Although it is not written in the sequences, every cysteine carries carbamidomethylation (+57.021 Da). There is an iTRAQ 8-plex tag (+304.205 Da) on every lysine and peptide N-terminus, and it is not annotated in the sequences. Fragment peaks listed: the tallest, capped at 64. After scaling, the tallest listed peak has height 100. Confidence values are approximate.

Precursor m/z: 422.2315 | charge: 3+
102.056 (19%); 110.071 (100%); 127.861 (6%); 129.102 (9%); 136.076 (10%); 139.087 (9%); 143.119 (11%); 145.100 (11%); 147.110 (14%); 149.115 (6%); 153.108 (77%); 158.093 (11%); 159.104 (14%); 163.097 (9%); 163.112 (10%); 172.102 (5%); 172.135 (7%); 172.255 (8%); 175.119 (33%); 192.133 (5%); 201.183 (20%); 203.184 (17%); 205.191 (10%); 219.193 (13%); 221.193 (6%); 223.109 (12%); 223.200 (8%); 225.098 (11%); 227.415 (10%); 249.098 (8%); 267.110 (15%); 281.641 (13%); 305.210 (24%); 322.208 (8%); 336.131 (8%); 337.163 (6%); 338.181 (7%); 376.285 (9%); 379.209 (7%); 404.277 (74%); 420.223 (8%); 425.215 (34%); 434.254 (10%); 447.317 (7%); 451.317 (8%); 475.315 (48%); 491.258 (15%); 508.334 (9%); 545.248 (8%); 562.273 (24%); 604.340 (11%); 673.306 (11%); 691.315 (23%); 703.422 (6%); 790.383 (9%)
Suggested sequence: VAVEHSYR
ID confidence: high, 90%
Mods: only the fixed ones | Chemical formula: C49[13C]7H89N16[15N]O16 | Calculated monoisotopic mass: 1263.6878 Da | Error: -12.0 ppm | Explained intensity: 57% | Cleavages seen: 7 of 7
Peak annotations:
102.056 (19%) <imm. E>; 110.071 (100%) <imm. H>; 127.861 (6%) <?>; 129.102 (9%) <?>; 136.076 (10%) <imm. Y>; 139.087 (9%) <?>; 143.119 (11%) <?>; 145.100 (11%) <?>; 147.110 (14%) <?>; 149.115 (6%) <?>; 153.108 (77%) <?>; 158.093 (11%) <y(1)-NH3>; 159.104 (14%) <?>; 163.097 (9%) <?>; 163.112 (10%) <?>; 172.102 (5%) <?>; 172.135 (7%) <?>; 172.255 (8%) <?>; 175.119 (33%) <y(1)>; 192.133 (5%) <?>; 201.183 (20%) <?>; 203.184 (17%) <?>; 205.191 (10%) <?>; 219.193 (13%) <?>; 221.193 (6%) <?>; 223.109 (12%) <?>; 223.200 (8%) <?>; 225.098 (11%) <internal-HS>; 227.415 (10%) <?>; 249.098 (8%) <internal-EH-H2O>; 267.110 (15%) <internal-EH>; 281.641 (13%) <y(4)++>; 305.210 (24%) <cleaved tag>; 322.208 (8%) <?>; 336.131 (8%) <?>; 337.163 (6%) <?>; 338.181 (7%) <y(2)>; 376.285 (9%) <a(1)>; 379.209 (7%) <?>; 404.277 (74%) <b(1)>; 420.223 (8%) <?>; 425.215 (34%) <y(3)>; 434.254 (10%) <?>; 447.317 (7%) <a(2)>; 451.317 (8%) <?>; 475.315 (48%) <b(2)>; 491.258 (15%) <?>; 508.334 (9%) <?>; 545.248 (8%) <y(4)-NH3>; 562.273 (24%) <y(4)>; 604.340 (11%) <?>; 673.306 (11%) <y(5)-H2O>; 691.315 (23%) <y(5)>; 703.422 (6%) <b(4)>; 790.383 (9%) <y(6)>

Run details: Sample from Capra hircus. Conditions of this sample: strain: Anhui white goat; material: ovary; itraq mix: prepubertal and pubertal ovaries. Digestion was done with trypsin. The mass spectrometer used for acquisition was Q Exactive HF.